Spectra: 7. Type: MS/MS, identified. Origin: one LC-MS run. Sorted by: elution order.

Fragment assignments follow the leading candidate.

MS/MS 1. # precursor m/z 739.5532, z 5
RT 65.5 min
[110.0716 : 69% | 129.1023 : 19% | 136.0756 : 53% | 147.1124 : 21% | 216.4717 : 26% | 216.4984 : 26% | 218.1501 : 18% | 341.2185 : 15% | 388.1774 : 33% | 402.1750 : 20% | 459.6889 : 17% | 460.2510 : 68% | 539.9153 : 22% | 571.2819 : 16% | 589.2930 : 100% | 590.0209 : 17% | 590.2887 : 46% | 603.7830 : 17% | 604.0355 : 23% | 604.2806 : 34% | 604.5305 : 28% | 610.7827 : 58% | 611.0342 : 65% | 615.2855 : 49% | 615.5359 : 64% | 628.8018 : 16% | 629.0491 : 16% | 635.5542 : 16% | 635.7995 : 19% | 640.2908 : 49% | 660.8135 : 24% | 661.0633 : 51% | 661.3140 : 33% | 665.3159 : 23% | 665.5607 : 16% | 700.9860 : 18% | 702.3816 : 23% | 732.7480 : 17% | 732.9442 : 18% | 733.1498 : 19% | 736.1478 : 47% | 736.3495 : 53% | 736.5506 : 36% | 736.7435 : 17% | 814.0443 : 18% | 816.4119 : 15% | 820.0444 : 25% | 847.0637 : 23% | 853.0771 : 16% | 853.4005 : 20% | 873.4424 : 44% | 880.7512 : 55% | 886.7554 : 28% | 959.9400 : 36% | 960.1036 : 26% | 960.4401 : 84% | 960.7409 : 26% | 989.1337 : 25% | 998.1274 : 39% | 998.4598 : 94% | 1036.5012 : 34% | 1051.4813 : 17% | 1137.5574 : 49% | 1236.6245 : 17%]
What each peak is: 147.1124 -> y1 | 218.1501 -> y2 | 460.2510 -> y5 | 589.2930 -> y6 | 702.3816 -> y7 | 816.4119 -> y8 | 873.4424 -> y9 | 1036.5012 -> y10 | 1137.5574 -> y11 | 1236.6245 -> y12 | 402.1750 -> b7(2+) | 459.6889 -> b8(2+) | 539.9153 -> b14(3+) | 959.9400 -> b17(2+) | 640.2908 -> b17(3+) | 820.0444 -> b22(3+) | 853.0771 -> b23(3+) | 886.7554 -> b24(3+) | 960.1036 -> b26(3+) | 998.1274 -> b27(3+) | 129.1023 -> y1-18 | 571.2819 -> y6-18 | 1051.4813 -> b19-17(2+) | 736.1478 -> parent-17(5+) | 110.0716 -> H immonium | 136.0756 -> Y immonium | 736.3495 -> parent-17(5+) isotope | 736.5506 -> parent-17(5+) 2nd isotope | 960.4401 -> b26(3+) isotope | 998.4598 -> b27(3+) isotope
Best match: SDRYSGHDDLIRSDVSDISTHTVTYGNIEGNAAK [90%]
Molecular formula: C154H241N47O59
Calculated monoisotopic mass: 3692.7303 Da
Mass error: -0.2 ppm
Intensity explained: 54%
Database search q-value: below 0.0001
Observed mass: 3692.730 Da

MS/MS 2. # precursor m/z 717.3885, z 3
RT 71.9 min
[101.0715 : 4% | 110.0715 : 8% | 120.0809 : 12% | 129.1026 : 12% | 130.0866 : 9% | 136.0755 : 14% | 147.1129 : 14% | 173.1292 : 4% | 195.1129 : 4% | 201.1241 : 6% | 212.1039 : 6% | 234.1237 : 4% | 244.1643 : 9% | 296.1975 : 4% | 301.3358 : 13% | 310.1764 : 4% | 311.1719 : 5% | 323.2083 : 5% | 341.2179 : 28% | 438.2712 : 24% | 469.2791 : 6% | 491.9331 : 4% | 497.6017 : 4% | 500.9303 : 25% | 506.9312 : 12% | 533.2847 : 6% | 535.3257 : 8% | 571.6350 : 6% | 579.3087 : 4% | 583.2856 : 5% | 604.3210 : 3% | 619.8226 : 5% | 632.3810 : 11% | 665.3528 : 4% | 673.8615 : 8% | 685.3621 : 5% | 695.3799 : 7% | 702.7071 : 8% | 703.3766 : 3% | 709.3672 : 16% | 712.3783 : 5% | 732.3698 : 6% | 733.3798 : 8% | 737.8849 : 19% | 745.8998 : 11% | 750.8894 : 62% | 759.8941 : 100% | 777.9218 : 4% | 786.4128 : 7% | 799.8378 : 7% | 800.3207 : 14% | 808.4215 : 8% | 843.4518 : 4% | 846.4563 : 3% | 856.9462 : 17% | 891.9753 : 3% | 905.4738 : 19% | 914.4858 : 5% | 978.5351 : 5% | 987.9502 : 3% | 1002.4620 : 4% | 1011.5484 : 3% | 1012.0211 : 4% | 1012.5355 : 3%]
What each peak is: 147.1129 -> y1 | 244.1643 -> y2 | 341.2179 -> y3 | 438.2712 -> y4 | 535.3257 -> y5 | 632.3810 -> y6 | 673.8615 -> b12(2+) | 709.3672 -> b13(2+) | 759.8941 -> b14(2+) | 808.4215 -> b15(2+) | 856.9462 -> b16(2+) | 905.4738 -> b17(2+) | 129.1026 -> y1-18 | 130.0866 -> y1-17 | 323.2083 -> y3-18 | 750.8894 -> b14-18(2+) | 195.1129 -> PP internal | 120.0809 -> F immonium
Best match: (ac)-MNRFGTRLVGATATPPPPPK [90%]
Molecular formula: C96H156N28O26S
Calculated monoisotopic mass: 2149.1466 Da
Mass error: -1.4 ppm
Intensity explained: 55%
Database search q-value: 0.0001
Observed mass: 2149.144 Da

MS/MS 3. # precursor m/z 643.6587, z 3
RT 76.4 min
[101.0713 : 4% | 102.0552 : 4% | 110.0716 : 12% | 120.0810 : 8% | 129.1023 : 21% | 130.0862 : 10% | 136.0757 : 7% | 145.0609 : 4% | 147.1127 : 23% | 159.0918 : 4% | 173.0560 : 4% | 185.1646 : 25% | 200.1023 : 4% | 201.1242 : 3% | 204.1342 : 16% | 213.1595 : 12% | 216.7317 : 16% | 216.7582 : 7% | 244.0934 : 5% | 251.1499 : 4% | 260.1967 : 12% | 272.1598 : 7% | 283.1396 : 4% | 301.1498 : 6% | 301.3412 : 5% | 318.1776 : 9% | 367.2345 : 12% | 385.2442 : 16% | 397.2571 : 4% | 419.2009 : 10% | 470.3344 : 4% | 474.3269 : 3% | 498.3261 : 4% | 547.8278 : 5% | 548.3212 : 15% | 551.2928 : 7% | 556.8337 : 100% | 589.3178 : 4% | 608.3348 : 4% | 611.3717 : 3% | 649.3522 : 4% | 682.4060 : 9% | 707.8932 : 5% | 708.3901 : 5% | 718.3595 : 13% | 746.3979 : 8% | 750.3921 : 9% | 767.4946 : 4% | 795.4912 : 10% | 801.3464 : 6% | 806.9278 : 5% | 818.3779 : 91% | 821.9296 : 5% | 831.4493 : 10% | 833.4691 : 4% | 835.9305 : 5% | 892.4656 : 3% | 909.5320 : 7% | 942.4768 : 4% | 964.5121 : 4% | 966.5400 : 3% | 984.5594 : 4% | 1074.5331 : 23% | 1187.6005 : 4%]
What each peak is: 147.1127 -> y1 | 260.1967 -> y2 | 397.2571 -> y3 | 833.4691 -> y6 | 964.5121 -> y7 | 551.2928 -> y8(2+) | 707.8932 -> y11(2+) | 821.9296 -> y13(2+) | 173.0560 -> b2 | 129.1023 -> y1-18 | 130.0862 -> y1-17 | 145.0609 -> a2 | 110.0716 -> H immonium | 159.0918 -> W immonium | 708.3901 -> y11(2+) isotope
Best match: DGNNNSILHMWHLHLK [90%]
Molecular formula: C85H129N27O23S
Calculated monoisotopic mass: 1927.9475 Da
Mass error: +3.5 ppm
Intensity explained: 19%
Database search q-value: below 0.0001
Observed mass: 1927.954 Da

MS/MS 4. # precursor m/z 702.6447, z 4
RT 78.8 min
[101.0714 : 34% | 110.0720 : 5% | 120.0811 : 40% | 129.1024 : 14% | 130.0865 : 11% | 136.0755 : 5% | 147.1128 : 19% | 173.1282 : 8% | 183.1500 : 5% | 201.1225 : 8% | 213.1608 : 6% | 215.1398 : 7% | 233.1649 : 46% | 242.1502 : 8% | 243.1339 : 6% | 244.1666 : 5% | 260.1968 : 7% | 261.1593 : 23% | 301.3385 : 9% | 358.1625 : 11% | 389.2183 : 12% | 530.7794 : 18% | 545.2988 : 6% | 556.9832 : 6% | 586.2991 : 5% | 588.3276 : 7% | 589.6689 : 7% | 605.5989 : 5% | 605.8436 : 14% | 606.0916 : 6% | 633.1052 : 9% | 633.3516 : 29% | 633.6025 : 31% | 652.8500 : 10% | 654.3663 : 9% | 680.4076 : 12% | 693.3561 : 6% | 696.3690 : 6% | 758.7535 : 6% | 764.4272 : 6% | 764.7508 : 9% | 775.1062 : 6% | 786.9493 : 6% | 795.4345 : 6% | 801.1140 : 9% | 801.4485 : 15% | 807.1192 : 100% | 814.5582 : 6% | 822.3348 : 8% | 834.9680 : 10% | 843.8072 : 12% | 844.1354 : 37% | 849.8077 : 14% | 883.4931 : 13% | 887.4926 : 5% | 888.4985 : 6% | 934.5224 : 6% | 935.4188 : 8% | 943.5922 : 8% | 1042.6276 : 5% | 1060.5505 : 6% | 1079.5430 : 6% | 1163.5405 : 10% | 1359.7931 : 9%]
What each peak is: 147.1128 -> y1 | 260.1968 -> y2 | 814.5582 -> y7 | 943.5922 -> y8 | 1359.7931 -> y12 | 680.4076 -> y12(2+) | 834.9680 -> y15(2+) | 556.9832 -> y15(3+) | 883.4931 -> y16(2+) | 807.1192 -> y22(3+) | 849.8077 -> y23(3+) | 887.4926 -> y24(3+) | 261.1593 -> b2 | 389.2183 -> b3 | 129.1024 -> y1-18 | 130.0865 -> y1-17 | 233.1649 -> a2 | 173.1282 -> TV-28 internal | 201.1225 -> TV internal | 213.1608 -> VL internal | 242.1502 -> LQ internal | 654.3663 -> PGSQRK internal | 101.0714 -> Q immonium | 120.0811 -> F immonium | 136.0755 -> Y immonium
Best match: FLQPGSQRKPPPDGPYVEVVRTVLK [90%]
Molecular formula: C129H207N35O35
Calculated monoisotopic mass: 2806.5494 Da
Mass error: +0.1 ppm
Intensity explained: 54%
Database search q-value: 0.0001
Observed mass: 2806.550 Da

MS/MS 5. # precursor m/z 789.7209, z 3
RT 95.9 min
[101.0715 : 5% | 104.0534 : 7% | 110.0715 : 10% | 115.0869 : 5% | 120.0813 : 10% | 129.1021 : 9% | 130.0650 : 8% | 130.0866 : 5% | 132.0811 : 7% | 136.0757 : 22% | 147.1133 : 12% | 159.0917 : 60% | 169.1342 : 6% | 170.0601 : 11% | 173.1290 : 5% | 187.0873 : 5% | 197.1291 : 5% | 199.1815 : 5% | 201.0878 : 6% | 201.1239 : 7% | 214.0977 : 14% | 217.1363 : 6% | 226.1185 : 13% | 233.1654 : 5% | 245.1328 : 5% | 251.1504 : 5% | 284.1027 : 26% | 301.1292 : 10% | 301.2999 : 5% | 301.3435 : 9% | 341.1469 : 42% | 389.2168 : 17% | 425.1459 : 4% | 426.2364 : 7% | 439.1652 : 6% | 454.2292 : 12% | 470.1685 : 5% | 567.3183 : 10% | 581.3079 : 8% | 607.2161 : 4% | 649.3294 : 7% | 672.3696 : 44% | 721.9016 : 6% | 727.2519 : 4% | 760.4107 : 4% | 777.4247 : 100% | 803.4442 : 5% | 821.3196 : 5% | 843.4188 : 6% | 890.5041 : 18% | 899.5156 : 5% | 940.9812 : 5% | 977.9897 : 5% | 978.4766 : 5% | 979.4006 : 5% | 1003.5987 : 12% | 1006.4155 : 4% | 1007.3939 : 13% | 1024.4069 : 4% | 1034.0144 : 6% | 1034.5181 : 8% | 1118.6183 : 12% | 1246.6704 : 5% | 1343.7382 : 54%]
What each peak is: 147.1133 -> y1 | 581.3079 -> y4 | 777.4247 -> y6 | 389.2168 -> y6(2+) | 890.5041 -> y7 | 1003.5987 -> y8 | 1118.6183 -> y9 | 1246.6704 -> y10 | 1343.7382 -> y11 | 672.3696 -> y11(2+) | 721.9016 -> y12(2+) | 803.4442 -> y13(2+) | 940.9812 -> y16(2+) | 1034.0144 -> y18(2+) | 301.1292 -> b2 | 1024.4069 -> b9 | 129.1021 -> y1-18 | 130.0866 -> y1-17 | 760.4107 -> y6-17 | 284.1027 -> b2-17 | 470.1685 -> b4-17 | 1006.4155 -> b9-18 | 1007.3939 -> b9-17 | 169.1342 -> VP-28 internal | 197.1291 -> VP internal | 226.1185 -> PQ internal | 341.1469 -> PQD internal | 439.1652 -> GSMY internal | 454.2292 -> PQDL internal | 101.0715 -> Q immonium | 104.0534 -> M immonium | 136.0757 -> Y immonium | 159.0917 -> W immonium | 1034.5181 -> y18(2+) isotope
Best match: WNGEGSMYVPQDLLPVYRDK [99%]
Molecular formula: C107H159N27O32S
Calculated monoisotopic mass: 2366.1365 Da
Mass error: +1.8 ppm
Intensity explained: 75%
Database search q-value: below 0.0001
Observed mass: 2366.141 Da

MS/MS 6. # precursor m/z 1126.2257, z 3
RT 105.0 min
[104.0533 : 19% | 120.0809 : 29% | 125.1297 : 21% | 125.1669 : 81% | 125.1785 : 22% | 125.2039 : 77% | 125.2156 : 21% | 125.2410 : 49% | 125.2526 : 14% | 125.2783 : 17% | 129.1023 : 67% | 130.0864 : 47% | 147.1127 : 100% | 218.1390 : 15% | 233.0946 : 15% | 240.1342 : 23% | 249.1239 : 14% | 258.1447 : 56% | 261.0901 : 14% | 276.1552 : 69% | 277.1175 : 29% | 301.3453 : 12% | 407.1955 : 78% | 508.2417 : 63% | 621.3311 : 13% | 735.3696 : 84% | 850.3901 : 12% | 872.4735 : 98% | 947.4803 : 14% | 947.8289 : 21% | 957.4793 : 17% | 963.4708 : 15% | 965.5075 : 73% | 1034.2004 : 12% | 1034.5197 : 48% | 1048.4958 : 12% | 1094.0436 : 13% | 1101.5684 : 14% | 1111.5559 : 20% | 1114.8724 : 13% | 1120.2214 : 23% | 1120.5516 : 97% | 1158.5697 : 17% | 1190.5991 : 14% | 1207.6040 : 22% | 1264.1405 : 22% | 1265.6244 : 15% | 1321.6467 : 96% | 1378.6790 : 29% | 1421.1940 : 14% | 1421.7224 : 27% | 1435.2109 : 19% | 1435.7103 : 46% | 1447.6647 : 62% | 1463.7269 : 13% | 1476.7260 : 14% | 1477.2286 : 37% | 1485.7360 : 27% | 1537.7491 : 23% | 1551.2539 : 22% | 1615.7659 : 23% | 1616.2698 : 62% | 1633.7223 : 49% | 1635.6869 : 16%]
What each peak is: 147.1127 -> y1 | 276.1552 -> y2 | 407.1955 -> y3 | 508.2417 -> y4 | 621.3311 -> y5 | 735.3696 -> y6 | 850.3901 -> y7 | 963.4708 -> y8 | 1190.5991 -> y10 | 872.4735 -> y15(2+) | 965.5075 -> y17(2+) | 277.1175 -> b2 | 1048.4958 -> b8 | 1447.6647 -> b12 | 1633.7223 -> b14 | 1094.0436 -> b19(2+) | 1207.6040 -> b21(2+) | 1264.1405 -> b22(2+) | 1321.6467 -> b23(2+) | 1378.6790 -> b24(2+) | 1435.2109 -> b25(2+) | 1485.7360 -> b26(2+) | 1551.2539 -> b27(2+) | 1615.7659 -> b28(2+) | 129.1023 -> y1-18 | 130.0864 -> y1-17 | 258.1447 -> y2-18 | 1476.7260 -> b26-18(2+) | 1477.2286 -> b26-17(2+) | 249.1239 -> a2 | 1120.2214 -> parent-18(3+) | 1120.5516 -> parent-17(3+) | 233.0946 -> TM internal | 261.0901 -> EM internal | 104.0533 -> M immonium | 120.0809 -> F immonium | 1435.7103 -> b25(2+) isotope | 1616.2698 -> b28(2+) isotope
Best match: FEMEQNLRQGVDADINGLRQVLDNLTMEK [90%]
Molecular formula: C142H234N42O49S2
Calculated monoisotopic mass: 3375.6551 Da
Mass error: +0.0 ppm
Intensity explained: 71%
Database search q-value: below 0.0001
Observed mass: 3375.655 Da

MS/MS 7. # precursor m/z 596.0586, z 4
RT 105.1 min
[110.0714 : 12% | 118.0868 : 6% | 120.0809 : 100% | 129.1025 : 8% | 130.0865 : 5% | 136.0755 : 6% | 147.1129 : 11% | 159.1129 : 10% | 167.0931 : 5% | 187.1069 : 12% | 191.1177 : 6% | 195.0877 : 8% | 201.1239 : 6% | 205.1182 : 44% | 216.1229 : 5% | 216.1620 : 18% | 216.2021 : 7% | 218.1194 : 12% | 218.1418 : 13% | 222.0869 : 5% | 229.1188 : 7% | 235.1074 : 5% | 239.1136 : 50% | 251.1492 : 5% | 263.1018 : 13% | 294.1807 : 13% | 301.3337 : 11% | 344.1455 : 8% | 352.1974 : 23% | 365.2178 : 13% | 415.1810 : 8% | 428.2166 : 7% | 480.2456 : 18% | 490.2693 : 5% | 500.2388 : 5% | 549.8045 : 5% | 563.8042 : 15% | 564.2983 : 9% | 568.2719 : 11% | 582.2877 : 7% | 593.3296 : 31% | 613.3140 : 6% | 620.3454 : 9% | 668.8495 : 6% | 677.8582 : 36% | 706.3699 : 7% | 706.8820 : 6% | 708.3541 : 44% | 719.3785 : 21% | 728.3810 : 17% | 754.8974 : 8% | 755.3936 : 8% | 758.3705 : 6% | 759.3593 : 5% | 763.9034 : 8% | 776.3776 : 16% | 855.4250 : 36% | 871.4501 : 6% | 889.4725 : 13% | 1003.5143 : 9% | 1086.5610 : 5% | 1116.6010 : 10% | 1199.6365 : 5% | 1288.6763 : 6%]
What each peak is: 147.1129 -> y1 | 294.1807 -> y2 | 365.2178 -> y3 | 480.2456 -> y4 | 593.3296 -> y5 | 708.3541 -> y6 | 855.4250 -> y7 | 428.2166 -> y7(2+) | 239.1136 -> b2 | 352.1974 -> b3 | 582.2877 -> b5 | 490.2693 -> b8(2+) | 563.8042 -> b9(2+) | 620.3454 -> b10(2+) | 677.8582 -> b11(2+) | 728.3810 -> b12(2+) | 763.9034 -> b13(2+) | 129.1025 -> y1-18 | 130.0865 -> y1-17 | 218.1194 -> b4-18(2+) | 668.8495 -> b11-18(2+) | 719.3785 -> b12-18(2+) | 754.8974 -> b13-18(2+) | 755.3936 -> b13-17(2+) | 201.1239 -> LD-28 internal | 229.1188 -> LD internal | 235.1074 -> FD-28 internal | 251.1492 -> HL internal | 263.1018 -> FD internal | 344.1455 -> DLD internal | 415.1810 -> DLDA internal | 110.0714 -> H immonium | 120.0809 -> F immonium
Best match: THLTELQRFLDTAFDLDAFK [99%]
Molecular formula: C109H165N27O33
Calculated monoisotopic mass: 2380.2063 Da
Mass error: -0.4 ppm
Intensity explained: 67%
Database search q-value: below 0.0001
Observed mass: 2380.205 Da

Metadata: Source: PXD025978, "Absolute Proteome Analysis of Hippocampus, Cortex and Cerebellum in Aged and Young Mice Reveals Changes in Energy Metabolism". The biological source of the sample is Mus musculus. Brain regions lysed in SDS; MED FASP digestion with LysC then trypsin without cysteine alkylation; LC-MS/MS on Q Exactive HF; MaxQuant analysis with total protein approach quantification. The proteins underwent trypsin digestion. Spectra from Q Exactive HF, fragmentation method HCD.